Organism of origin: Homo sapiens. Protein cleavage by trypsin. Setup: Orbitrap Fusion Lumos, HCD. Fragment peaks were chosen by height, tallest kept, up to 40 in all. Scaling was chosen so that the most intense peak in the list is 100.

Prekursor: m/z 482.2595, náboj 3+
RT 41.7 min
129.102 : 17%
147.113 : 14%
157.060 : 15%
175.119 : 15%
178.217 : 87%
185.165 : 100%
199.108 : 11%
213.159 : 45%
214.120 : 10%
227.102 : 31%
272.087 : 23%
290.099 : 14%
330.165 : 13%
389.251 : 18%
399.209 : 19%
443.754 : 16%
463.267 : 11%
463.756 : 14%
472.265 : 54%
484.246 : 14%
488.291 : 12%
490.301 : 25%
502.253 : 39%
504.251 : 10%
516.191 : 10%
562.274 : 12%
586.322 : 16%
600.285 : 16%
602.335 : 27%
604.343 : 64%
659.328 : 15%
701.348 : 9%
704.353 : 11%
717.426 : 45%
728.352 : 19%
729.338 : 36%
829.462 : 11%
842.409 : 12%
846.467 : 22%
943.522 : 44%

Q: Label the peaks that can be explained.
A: y1-H2O 129.102 | y1 147.113 | a2 185.165 | internal-PE-CO 199.108 | b2 213.159 | internal-PE 227.102 | internal-SSD-H2O 272.087 | internal-SSD 290.099 | y2 389.251 | y7-NH3²⁺ 463.756 | y7²⁺ 472.265 | b5-H2O 484.246 | y3 490.301 | b5 502.253 | y4 604.343 | y5 717.426 | b7 728.352 | y6 846.467 | y7 943.522

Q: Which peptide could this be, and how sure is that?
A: LVSSDPEINTK(gg)K
Certainty: 0.99
Runners-up: -